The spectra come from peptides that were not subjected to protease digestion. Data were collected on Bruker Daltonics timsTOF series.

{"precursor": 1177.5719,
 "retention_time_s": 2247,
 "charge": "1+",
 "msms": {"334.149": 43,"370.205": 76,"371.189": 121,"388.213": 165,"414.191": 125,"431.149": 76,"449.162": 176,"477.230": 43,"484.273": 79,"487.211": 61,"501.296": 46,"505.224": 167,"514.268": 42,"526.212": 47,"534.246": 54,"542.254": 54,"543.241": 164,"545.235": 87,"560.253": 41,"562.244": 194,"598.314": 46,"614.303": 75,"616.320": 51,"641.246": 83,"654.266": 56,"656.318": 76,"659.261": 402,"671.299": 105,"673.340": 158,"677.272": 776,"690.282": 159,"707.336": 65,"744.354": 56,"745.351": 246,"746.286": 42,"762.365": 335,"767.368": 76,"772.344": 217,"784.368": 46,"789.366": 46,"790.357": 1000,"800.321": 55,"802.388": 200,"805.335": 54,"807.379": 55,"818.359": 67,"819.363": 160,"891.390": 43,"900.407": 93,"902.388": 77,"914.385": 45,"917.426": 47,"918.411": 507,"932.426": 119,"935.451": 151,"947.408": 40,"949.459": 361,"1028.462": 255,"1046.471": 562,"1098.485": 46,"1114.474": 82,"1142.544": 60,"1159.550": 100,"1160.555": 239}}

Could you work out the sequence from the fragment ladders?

Precursor m/z = 1177.5719, charge = 1+, neutral mass = 1176.565 Da.

y series, C-terminal end first, starting from the mass of water plus a proton (19.018):
y(n) 388.213: +369.195 = a gap (residues unknown)
y(n) 501.296: +113.083 = L/I
y(n) 616.320: +115.024 = D
y(n) 673.340: +57.020 = G
y(n) 802.388: +129.048 = E
y(n) 949.459: +147.071 = F
Final y -> MH+: 228.11 = a gap (could be D + L/I, or E + V, or M + P, in either order)

b series, read from the N-terminus, beginning at a proton (1.007):
b(n) 505.224: +504.217 = a gap (residues unknown)
b(n) 562.244: +57.020 = G
b(n) 677.272: +115.028 = D
b(n) 790.357: +113.085 = L/I
b(n) 918.411: +128.054 = Q
b(n) 1046.471: +128.060 = Q
From the last b ion up to MH+ less water: 113.09 = L/I

The steps fix [228.11 Da]FEGDLQQL, where a mass stands for residues that they leave open. L is written for L/I.

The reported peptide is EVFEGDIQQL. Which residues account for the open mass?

228.11 Da is EV, whose residues add up to 228.111.
Whole peptide: calculated 1176.566 Da, measured 1176.565.

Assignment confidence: high
Matched peaks:
- y3-H2O, 370.205
- y3, 388.213
- internal-GDIQ, 414.191
- internal-FEGD, 449.162
- a4, 477.230
- y4, 501.296
- b4, 505.224
- a5, 534.246
- b5, 562.244
- y5-H2O, 598.314
- y5, 616.320
- y6-NH3, 656.318
- b6-H2O, 659.261
- y6, 673.340
- b6, 677.272
- a7, 762.365
- b7-H2O, 772.344
- y7-H2O, 784.368
- b7, 790.357
- y7, 802.388
- b8-H2O, 900.407
- b8, 918.411
- y8-NH3, 932.426
- y8, 949.459
- b9-H2O, 1028.462
- b9, 1046.471
- precursor-H2O, 1159.550
- precursor-NH3, 1160.555